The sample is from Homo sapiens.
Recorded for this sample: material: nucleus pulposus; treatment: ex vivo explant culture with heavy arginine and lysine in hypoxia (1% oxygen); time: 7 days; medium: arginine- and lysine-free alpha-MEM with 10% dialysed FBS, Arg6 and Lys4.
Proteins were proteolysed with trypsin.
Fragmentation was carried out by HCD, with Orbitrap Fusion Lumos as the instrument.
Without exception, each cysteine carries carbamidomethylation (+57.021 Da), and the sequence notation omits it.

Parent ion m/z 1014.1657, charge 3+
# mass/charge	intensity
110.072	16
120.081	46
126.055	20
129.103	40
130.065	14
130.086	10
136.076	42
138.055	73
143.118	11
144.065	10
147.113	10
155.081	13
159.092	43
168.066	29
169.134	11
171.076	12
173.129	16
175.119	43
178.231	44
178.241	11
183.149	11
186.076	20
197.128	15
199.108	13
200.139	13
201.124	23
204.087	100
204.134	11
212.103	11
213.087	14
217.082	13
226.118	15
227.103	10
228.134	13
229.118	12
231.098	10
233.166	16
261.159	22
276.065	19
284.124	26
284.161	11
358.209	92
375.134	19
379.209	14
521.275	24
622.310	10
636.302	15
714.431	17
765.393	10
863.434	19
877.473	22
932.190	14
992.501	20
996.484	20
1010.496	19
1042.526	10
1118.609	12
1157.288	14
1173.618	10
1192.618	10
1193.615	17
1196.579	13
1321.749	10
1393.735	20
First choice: IFAKPADTLESPGEWTTWFNIDYPGGK, 0.90
Modifications: none | Elemental formula: C143H202N32O42 | Theoretical neutral mass: 3039.4654 Da | Share of listed intensity explained: 36% | Backbone bonds with an ion: 10 of 26 | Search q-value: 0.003 | Specificity: one end was not made by the enzyme | Residues whose order the peaks leave open: I1-F2, A3-S11, P12-T17, N20-I21, P24-G25
Peaks accounted for: immonium F (120.081); y1-H2O (129.103); y1-NH3 (130.086); immonium Y (136.076); y1 (147.113); immonium W (159.092); y2 (204.134); internal PGG (212.103); a2 (233.166); b2 (261.159); internal PAD (284.124); y4 (358.209); y5 (521.275); y6 (636.302); y8 (863.434); y9-H2O (992.501); y9 (1010.496); b11 (1173.618); y10 (1196.579)